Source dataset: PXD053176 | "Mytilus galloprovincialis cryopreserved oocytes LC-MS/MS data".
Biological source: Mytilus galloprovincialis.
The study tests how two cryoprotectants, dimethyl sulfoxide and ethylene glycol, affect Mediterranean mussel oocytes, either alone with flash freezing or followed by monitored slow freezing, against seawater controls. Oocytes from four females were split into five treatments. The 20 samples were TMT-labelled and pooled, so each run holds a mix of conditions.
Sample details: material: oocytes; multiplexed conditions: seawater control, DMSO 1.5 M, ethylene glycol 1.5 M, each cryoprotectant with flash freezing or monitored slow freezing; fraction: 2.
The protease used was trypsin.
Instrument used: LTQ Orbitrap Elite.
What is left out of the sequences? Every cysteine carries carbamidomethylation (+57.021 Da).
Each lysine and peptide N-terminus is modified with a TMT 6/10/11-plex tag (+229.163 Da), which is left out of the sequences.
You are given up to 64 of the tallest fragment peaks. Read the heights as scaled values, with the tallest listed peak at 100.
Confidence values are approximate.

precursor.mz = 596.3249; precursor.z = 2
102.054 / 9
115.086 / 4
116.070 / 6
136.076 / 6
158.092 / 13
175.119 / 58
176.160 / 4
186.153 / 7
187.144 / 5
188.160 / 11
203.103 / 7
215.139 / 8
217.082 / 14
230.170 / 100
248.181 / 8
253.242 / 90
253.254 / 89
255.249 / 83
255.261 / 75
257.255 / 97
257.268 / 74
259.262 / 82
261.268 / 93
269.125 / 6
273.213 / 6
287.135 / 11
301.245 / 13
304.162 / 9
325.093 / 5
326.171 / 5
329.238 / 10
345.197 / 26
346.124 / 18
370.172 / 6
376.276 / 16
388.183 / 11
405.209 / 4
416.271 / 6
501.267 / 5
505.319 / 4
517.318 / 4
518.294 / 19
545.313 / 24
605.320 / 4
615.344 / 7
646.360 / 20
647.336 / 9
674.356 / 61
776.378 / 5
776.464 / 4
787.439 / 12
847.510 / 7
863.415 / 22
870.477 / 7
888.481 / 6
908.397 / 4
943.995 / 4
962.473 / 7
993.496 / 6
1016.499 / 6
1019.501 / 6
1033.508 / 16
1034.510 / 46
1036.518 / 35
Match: VSEELTER
Reliability: 99%
Modified residues: only the fixed ones
Formula: C47[13C]4H87N12[15N]O19
Monoisotopic mass: 1190.6346 Da
Matched intensity: 31%
Backbone bonds with an ion: 7 of 7
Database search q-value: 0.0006
Neutral mass: 1190.635 Da
Ion assignments:
102.054 / 9 imm E
115.086 / 4 unknown
116.070 / 6 unknown
136.076 / 6 unknown
158.092 / 13 y1-NH3
175.119 / 58 y1
176.160 / 4 unknown
186.153 / 7 unknown
187.144 / 5 unknown
188.160 / 11 unknown
203.103 / 7 unknown
215.139 / 8 unknown
217.082 / 14 unknown
230.170 / 100 intact tag
248.181 / 8 unknown
253.242 / 90 unknown
253.254 / 89 unknown
255.249 / 83 unknown
255.261 / 75 unknown
257.255 / 97 unknown
257.268 / 74 unknown
259.262 / 82 unknown
261.268 / 93 unknown
269.125 / 6 unknown
273.213 / 6 unknown
287.135 / 11 y2-NH3
301.245 / 13 a1
304.162 / 9 y2
325.093 / 5 unknown
326.171 / 5 unknown
329.238 / 10 b1
345.197 / 26 unknown
346.124 / 18 internal SEE
370.172 / 6 unknown
376.276 / 16 unknown
388.183 / 11 y3-NH3
405.209 / 4 y3
416.271 / 6 b2
501.267 / 5 y4-NH3
505.319 / 4 unknown
517.318 / 4 a3
518.294 / 19 y4
545.313 / 24 b3
605.320 / 4 unknown
615.344 / 7 unknown
646.360 / 20 a4
647.336 / 9 y5
674.356 / 61 b4
776.378 / 5 y6
776.464 / 4 unknown
787.439 / 12 b5
847.510 / 7 unknown
863.415 / 22 y7
870.477 / 7 b6-H2O
888.481 / 6 b6
908.397 / 4 unknown
943.995 / 4 unknown
962.473 / 7 unknown
993.496 / 6 unknown
1016.499 / 6 unknown
1019.501 / 6 unknown
1033.508 / 16 unknown
1034.510 / 46 unknown
1036.518 / 35 unknown